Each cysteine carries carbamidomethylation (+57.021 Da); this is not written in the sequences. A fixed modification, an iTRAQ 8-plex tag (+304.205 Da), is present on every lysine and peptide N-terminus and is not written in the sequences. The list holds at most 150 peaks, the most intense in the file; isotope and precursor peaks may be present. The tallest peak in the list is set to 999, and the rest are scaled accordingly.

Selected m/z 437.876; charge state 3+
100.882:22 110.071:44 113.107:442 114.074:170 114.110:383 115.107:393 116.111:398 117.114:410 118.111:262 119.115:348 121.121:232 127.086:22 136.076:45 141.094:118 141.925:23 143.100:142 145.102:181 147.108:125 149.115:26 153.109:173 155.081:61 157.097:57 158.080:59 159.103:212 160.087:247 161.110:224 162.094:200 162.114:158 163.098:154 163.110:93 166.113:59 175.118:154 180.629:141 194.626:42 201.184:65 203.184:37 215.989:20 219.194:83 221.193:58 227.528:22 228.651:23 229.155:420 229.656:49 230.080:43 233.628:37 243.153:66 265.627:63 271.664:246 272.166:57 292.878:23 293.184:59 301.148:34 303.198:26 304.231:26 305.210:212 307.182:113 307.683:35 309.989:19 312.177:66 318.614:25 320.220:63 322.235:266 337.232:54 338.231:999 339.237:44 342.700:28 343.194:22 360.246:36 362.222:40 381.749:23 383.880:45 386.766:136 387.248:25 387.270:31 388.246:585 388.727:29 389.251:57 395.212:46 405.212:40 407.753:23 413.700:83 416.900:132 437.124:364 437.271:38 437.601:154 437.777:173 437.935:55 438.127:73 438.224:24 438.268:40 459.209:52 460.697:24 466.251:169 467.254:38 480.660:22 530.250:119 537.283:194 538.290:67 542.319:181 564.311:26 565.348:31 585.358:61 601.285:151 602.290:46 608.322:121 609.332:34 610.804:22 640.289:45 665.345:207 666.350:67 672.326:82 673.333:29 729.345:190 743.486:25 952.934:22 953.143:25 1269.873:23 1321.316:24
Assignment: no peptide assigned
Measured neutral mass: 1310.606 Da

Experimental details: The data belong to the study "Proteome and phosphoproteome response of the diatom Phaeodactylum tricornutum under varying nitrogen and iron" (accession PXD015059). The sample analysed here came from Phaeodactylum tricornutum. Trypsin digestion, iTRAQ 8-plex labelling, fractionation, IMAC phosphopeptide enrichment for phospho runs, LC-MS/MS on LTQ Orbitrap Velos or Velos Pro. The sample: material: cells; fraction: fraction 2. The measurements were made on LTQ Orbitrap Velos.